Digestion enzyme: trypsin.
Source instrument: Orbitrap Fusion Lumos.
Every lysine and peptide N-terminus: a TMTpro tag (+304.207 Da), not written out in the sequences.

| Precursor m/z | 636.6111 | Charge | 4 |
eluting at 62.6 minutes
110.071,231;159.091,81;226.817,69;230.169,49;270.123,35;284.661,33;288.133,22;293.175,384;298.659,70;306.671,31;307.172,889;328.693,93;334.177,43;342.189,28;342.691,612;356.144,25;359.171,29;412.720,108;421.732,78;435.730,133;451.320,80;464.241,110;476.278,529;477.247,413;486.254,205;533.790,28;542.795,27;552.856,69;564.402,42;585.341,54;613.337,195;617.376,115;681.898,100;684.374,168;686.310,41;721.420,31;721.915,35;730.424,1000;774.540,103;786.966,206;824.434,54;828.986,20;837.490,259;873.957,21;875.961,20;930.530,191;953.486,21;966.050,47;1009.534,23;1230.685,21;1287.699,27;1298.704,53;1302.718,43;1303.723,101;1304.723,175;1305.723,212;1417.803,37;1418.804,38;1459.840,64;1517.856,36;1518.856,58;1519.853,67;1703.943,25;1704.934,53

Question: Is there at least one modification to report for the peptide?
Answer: No reportable modification.

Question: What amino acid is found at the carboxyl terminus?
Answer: Lysine (K).

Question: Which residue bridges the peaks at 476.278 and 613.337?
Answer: The interval measures 137.059 and matches histidine (H), residue mass 137.059.

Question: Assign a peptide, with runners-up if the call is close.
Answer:
  GNHAWTLPEESSRPIIK (secure)

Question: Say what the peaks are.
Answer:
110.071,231 [Imm-H];159.091,81 [Imm-W];226.817,69 [none];230.169,49 [none];270.123,35 [int WT-18];284.661,33 [none];288.133,22 [int WT];293.175,384 [none];298.659,70 [b3-17^2+];306.671,31 [none];307.172,889 [b3^2+];328.693,93 [none];334.177,43 [b4-17^2+];342.189,28 [none];342.691,612 [b4^2+];356.144,25 [int PEE];359.171,29 [int AWT];412.720,108 [none];421.732,78 [none];435.730,133 [b5^2+];451.320,80 [y1];464.241,110 [none];476.278,529 [b2];477.247,413 [b6-18^2+];486.254,205 [b6^2+];533.790,28 [b7-18^2+];542.795,27 [b7^2+];552.856,69 [y7^2+];564.402,42 [y2];585.341,54 [a3];613.337,195 [b3];617.376,115 [y8^2+];681.898,100 [y9^2+];684.374,168 [b4];686.310,41 [int PEESSR];721.420,31 [y10-18^2+];721.915,35 [y10-17^2+];730.424,1000 [y10^2+];774.540,103 [y4];786.966,206 [y11^2+];824.434,54 [none];828.986,20 [none];837.490,259 [y12^2+];873.957,21 [none];875.961,20 [none];930.530,191 [y13^2+];953.486,21 [b6-18];966.050,47 [y14^2+];1009.534,23 [none];1230.685,21 [none];1287.699,27 [none];1298.704,53 [none];1302.718,43 [none];1303.723,101 [none];1304.723,175 [none];1305.723,212 [none];1417.803,37 [none];1418.804,38 [none];1459.840,64 [y10];1517.856,36 [none];1518.856,58 [none];1519.853,67 [none];1703.943,25 [none];1704.934,53 [none]

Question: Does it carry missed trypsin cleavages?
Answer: None present.

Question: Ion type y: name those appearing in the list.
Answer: y1, y2, y4, y7, y8, y9, y10, y11, y12, y13 and y14.

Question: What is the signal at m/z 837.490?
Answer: The peak at m/z 837.490 comes from y12^2+, that is, the last 12 residues (TLPEESSRPIIK), charge 2+.

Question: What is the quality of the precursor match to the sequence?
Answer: The calculated m/z comes out at 636.6111, for an error of 0.0 ppm.